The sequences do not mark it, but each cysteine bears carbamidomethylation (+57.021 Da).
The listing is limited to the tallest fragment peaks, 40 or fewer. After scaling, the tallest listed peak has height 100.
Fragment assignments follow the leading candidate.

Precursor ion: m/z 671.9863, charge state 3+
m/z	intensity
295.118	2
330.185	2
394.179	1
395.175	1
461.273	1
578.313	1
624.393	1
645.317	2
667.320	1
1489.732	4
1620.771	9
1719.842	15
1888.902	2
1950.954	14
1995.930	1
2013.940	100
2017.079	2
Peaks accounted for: y4+ at 461.273, y10++ at 667.320, y12+ +GV at 1489.732, y13+ +M at 1620.771, y14+ +V at 1719.842, b3+ +M[Oxidation]FV at 394.179, b3-CH4SO+ at 330.185, parent+ at 2013.940
Peptide call: M[Oxidation]FVMGVNHEK[hydroxyisobutyryl]YDNSLK
Chance of being right: 40%
Could also be: anything else (60%)
Precursor neutral mass: 2012.937 Da

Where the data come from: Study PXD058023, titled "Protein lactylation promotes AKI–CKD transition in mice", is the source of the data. The sample was taken from Mus musculus. The sample: material: kidney. Proteolysis was carried out with trypsin. Data were collected on timsTOF Pro. These are deconvoluted peaks, so an ion of higher charge, the precursor included, can appear at its 1+ m/z.